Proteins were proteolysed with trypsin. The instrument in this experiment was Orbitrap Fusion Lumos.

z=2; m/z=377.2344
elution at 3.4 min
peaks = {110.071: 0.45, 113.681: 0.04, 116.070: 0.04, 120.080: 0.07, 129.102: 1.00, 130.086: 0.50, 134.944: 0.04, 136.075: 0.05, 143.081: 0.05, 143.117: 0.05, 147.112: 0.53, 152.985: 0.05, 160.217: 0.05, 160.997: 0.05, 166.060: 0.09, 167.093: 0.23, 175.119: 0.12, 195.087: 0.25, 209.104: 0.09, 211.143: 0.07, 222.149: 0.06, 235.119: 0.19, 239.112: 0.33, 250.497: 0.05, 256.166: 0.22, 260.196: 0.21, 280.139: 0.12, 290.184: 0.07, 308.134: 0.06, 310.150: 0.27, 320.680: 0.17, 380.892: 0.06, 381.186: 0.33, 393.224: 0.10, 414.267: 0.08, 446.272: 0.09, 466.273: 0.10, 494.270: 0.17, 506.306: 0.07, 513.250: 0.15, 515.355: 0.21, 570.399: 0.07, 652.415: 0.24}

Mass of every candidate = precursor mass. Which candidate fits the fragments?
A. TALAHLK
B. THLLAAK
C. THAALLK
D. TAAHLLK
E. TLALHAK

C, THAALLK. b and y ions with a match: 4 for A, 4 for B, 8 for C, 5 for D and 2 for E.

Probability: 99%
Matched peaks: H immonium = 110.071; y1-H2O = 129.102; y1-NH3 = 130.086; int AA = 143.081; y1 = 147.112; int HA = 209.104; b2 = 239.112; int AAL = 256.166; y2 = 260.196; int HAA = 280.139; b3 = 310.150; b4 = 381.186; int HAAL = 393.224; a5 = 466.273; b5 = 494.270; y5 = 515.355; y6 = 652.415